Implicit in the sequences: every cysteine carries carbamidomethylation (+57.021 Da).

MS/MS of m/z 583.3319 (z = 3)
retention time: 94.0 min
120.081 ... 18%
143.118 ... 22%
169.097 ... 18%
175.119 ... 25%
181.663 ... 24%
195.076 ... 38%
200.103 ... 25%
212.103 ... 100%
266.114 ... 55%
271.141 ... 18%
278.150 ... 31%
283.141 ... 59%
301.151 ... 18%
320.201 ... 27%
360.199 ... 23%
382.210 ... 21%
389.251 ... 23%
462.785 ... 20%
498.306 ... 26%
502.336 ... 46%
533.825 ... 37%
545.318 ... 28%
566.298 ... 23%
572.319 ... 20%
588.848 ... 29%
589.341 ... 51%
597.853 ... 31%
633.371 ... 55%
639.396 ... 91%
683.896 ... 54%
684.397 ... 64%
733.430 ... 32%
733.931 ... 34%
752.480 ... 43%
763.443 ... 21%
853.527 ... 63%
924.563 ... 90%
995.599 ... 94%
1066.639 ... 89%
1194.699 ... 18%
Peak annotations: 212.103 b2+, 995.599 y9+, 639.396 y5+, 924.563 y8+, 1066.639 y10+, 684.397 y13++ 13C, 853.527 y7+, 283.141 b3+, 266.114 b3-NH3+, 633.371 y12++, 683.896 y13++, 589.341 y11-NH3++, 502.336 y4+, 752.480 y6+, 195.076 b2-NH3+, 533.825 y10++, 733.931 y14++ 13C, 733.430 y14++, 597.853 y11++, 588.848 y11-H2O++, 545.318 y16+++, 320.201 y5++, 498.306 y9++, 200.103 internal AQ, 175.119 y1+, 389.251 y3+, 382.210 b4+, 462.785 y8++, 1194.699 y11+, 169.097 internal PA, 301.151 internal TAQ, 271.141 internal AQA
Shortlist:
1. NPAVTAQAAATLHLLTR | near certain, 99%
Calculated mass: 1746.9741 Da; Bond coverage: 15 of 16; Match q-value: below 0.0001; Protein match: Phthiodiolone/phenolphthiodiolone dimycocerosates ketoreductase (Rv2951c, P9WIB7); Residues: 102-118; Protein's organism: Mycobacterium tuberculosis; Observed mass: 1746.974 Da; Order not shown by the fragments: L15-T16

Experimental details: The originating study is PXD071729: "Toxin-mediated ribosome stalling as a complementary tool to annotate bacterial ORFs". Source organism: Mycobacterium tuberculosis H37Rv. enzyme=trypsin. The data come from Orbitrap Eclipse.